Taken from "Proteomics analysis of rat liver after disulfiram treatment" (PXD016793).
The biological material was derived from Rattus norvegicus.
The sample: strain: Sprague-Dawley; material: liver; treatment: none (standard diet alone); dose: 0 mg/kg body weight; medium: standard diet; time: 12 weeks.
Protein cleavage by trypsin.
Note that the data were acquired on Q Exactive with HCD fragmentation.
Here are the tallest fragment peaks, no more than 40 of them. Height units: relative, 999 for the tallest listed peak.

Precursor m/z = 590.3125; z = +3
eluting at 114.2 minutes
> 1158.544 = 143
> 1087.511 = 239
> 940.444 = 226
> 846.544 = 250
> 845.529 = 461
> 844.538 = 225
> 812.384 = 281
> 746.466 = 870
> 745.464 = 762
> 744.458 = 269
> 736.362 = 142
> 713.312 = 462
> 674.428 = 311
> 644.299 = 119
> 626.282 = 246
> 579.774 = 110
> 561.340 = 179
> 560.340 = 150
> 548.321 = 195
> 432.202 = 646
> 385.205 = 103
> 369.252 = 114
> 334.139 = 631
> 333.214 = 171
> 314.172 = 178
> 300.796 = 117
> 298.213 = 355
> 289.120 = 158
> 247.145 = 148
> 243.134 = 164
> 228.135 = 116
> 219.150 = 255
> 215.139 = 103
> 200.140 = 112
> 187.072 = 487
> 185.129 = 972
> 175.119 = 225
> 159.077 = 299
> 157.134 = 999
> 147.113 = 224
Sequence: ALLALEAFQVSH(cam)PC(cam)R (prob. 0.90)
Elemental formula: C78H125N23O22S; Calculated monoisotopic mass: 1767.9090 Da; Precursor mass error: +3.8 ppm; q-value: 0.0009; From protein: Maleylacetoacetate isomerase (Gstz1, P57113); Position in protein: 192-206; Observed mass: 1767.916 Da; Order not fixed by the main ion series: A1-L2, P13-C14
Peaks accounted for: 157.13 = a2+; 175.12 = y1+; 185.13 = b2+; 200.14 = int QV-CO; 215.14 = int LE-CO; 228.14 = int QV; 243.13 = int LE; 298.21 = b3+; 314.17 = int ALE; 369.25 = b4+; 385.21 = int ALEA; 432.20 = y3+; 579.77 = y9++; 626.28 = y4+; 644.30 = y10++; 713.31 = y5+; 736.36 = y12++; 812.38 = y6+; 940.44 = y7+; 1087.51 = y8+; 1158.54 = y9+